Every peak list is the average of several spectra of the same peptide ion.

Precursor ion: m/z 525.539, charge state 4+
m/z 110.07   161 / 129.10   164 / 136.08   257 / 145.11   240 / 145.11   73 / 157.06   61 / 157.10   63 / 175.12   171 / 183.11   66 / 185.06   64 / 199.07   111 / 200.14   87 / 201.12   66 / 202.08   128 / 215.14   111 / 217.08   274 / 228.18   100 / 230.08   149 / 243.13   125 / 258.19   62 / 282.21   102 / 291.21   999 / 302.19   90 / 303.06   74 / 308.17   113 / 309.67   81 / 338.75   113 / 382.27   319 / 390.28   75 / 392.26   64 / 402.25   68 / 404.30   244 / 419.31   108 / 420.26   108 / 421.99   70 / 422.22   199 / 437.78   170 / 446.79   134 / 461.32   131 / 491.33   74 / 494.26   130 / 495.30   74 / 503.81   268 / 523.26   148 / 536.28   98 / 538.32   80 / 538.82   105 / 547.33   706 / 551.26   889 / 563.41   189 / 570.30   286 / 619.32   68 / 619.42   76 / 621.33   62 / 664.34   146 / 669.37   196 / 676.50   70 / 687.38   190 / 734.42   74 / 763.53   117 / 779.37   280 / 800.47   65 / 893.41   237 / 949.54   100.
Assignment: (itraq4)-YNEIDNISNESIK(itraq4)K(itraq4)
Conf.: secure, 99%
Runners-up: none
Modifications: an iTRAQ 4-plex tag on the N-terminus, an iTRAQ 4-plex tag on K13 and an iTRAQ 4-plex tag on K14 | Calculated monoisotopic mass: 2098.1272 Da | Matched intensity: 66%
Annotation: immonium Y = 136.08 | tag ion = 145.11 | int IS-H2O = 183.11 | int ES-H2O = 199.07 | int IS = 201.12 | int SN = 202.08 | int EI-CO = 215.14 | int ES = 217.08 | int DN = 230.08 | int EI = 243.13 | y2²⁺ = 282.21 | y1 = 291.21 | b1 = 308.17 | y3²⁺ = 338.75 | y4²⁺ = 382.27 | b2 = 422.22 | y5-H2O²⁺ = 437.78 | y5²⁺ = 446.79 | y6-NH3²⁺ = 495.30 | y6²⁺ = 503.81 | a3 = 523.26 | y7-H2O²⁺ = 538.32 | y7-NH3²⁺ = 538.82 | y7²⁺ = 547.33 | b3 = 551.26 | y2 = 563.41 | b4 = 664.34 | y3 = 676.50 | y4 = 763.53 | b5 = 779.37 | b6 = 893.41

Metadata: Organism: Plasmodium falciparum. Precursors were fragmented using HCD.